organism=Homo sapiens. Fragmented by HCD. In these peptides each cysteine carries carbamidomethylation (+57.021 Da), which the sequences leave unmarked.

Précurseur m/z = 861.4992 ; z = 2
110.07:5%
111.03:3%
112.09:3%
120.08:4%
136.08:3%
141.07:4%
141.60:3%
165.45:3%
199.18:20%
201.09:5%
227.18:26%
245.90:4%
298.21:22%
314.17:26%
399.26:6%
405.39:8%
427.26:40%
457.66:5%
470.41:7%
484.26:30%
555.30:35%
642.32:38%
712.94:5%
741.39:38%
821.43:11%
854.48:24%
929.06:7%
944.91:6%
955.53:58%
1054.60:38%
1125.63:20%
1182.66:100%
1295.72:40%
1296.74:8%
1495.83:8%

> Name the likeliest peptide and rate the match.
LLAEIGAVTLVSAPRPD, secure

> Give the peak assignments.
imm R-NH3	112.09
a2	199.18
internal AE	201.09
b2	227.18
b3	298.21
internal LAE	314.17
a4	399.26
b4	427.26
y4	484.26
y5	555.30
y6	642.32
y7	741.39
y8	854.48
y9	955.53
y10	1054.60
y11	1125.63
y12	1182.66
y13	1295.72
y15	1495.83